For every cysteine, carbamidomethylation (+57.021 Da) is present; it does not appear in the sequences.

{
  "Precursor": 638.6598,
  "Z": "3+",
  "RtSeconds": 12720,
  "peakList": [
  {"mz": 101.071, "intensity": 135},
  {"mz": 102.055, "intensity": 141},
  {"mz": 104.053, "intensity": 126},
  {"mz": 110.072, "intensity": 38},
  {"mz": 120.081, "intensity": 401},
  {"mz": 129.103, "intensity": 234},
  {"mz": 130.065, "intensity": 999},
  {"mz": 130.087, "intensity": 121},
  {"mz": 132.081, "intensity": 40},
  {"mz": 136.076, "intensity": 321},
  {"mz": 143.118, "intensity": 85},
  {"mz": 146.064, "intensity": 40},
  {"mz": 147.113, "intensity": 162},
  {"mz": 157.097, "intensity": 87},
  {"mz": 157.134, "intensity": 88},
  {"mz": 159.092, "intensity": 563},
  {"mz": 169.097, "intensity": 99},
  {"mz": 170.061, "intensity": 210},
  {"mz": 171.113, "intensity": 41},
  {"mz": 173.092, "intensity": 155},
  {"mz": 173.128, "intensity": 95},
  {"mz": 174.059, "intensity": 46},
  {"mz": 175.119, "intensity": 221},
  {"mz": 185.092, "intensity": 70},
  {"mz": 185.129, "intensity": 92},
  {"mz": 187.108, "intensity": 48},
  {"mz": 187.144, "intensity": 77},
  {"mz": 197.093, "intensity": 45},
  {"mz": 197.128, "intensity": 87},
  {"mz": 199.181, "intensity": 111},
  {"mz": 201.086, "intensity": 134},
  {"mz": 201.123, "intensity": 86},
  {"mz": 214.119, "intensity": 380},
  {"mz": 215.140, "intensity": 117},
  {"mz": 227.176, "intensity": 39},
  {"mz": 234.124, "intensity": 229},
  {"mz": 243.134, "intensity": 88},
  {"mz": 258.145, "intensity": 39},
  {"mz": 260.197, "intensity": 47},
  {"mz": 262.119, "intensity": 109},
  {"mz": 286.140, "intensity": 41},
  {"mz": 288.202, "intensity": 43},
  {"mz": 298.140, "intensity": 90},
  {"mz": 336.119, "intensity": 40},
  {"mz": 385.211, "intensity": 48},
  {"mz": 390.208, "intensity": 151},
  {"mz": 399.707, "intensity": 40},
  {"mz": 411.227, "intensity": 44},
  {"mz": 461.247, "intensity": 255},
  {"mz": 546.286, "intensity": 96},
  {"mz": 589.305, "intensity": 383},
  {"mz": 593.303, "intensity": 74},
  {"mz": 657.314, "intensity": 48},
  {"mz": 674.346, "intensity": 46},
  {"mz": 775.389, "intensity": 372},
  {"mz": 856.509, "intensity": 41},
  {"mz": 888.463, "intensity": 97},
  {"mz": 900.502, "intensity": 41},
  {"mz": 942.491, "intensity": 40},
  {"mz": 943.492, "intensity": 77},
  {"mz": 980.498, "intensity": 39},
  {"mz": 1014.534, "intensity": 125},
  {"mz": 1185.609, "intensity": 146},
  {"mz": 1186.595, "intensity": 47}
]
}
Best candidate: VNMPSLSPAELWQATNR (confident)
Modifications: none
Molecular formula: C83H132N24O26S
Calculated mass: 1912.9465 Da
Error: +5.8 ppm
Matched intensity: 38%
Backbone bonds with an ion: 8 of 16
Measured neutral mass: 1912.958 Da
Order not fixed by the main ion series: V1-N2, M3-S7, P8-E10, T15-N16
Identified fragments:
159.092,imm(W)
589.305,y5+
214.119,b2+
775.389,y6+
461.247,y4+
175.119,y1+
390.208,y3+
1185.609,y10+
102.055,imm(E)
101.071,imm(Q)
104.053,imm(M)
888.463,y7+
298.140,int PAE
593.303,y10++
385.211,int PSLS
197.093,b2-NH3+
411.227,int PAEL

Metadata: Species sampled: Homo sapiens. Conditions of this sample: material: cell line; strain: TOV112DR. Proteins were cut into peptides with trypsin. Peptides were fragmented with HCD.